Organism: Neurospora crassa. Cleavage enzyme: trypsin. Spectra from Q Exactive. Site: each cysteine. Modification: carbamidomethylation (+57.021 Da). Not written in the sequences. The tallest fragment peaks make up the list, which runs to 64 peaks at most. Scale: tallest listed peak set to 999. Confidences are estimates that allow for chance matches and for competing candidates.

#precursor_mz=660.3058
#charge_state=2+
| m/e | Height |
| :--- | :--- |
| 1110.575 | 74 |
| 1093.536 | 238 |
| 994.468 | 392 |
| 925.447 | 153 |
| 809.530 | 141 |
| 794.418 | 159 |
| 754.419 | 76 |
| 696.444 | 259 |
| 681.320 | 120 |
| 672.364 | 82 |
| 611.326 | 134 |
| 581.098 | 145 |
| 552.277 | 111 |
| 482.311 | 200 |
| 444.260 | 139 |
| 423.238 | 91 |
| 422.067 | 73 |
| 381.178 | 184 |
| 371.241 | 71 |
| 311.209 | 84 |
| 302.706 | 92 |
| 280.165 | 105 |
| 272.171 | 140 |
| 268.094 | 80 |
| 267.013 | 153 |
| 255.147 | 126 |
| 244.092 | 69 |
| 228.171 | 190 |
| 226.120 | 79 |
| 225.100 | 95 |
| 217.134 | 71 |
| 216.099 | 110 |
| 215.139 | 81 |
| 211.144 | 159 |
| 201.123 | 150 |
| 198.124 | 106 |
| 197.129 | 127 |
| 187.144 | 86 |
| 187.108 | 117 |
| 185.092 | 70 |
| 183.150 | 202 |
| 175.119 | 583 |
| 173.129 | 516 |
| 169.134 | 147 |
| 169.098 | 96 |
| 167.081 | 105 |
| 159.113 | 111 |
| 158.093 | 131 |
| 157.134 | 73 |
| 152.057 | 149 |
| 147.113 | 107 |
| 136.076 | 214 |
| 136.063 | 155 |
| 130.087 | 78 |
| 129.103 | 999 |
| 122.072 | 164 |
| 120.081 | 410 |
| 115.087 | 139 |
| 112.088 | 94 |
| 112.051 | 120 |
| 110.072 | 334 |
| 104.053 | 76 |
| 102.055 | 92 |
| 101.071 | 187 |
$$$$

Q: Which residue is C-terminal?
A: Arginine (R)

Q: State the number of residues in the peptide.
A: Its length is 10 residues.

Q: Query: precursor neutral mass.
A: That works out to 1318.597 Da: (m/z − 1.00728) × 2.

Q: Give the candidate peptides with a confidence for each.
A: KVS[+79.9663]MIEETFR
Est. probability: 99%

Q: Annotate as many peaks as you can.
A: {"102.055": "imm E", "104.053": "imm M", "112.088": "imm R-NH3", "120.081": "imm F", "158.093": "y1-NH3", "175.119": "y1", "211.144": "b2-NH3", "228.171": "b2", "423.238": "y3", "552.277": "y4", "611.326": "parent-H3PO4++", "681.320": "y5", "925.447": "y7", "994.468": "y8-H3PO4", "1093.536": "y9-H3PO4"}

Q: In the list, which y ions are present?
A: y1, y3, y4, y5 and y7.

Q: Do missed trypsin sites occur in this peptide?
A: Cleavage did not occur after K1; the total is 1.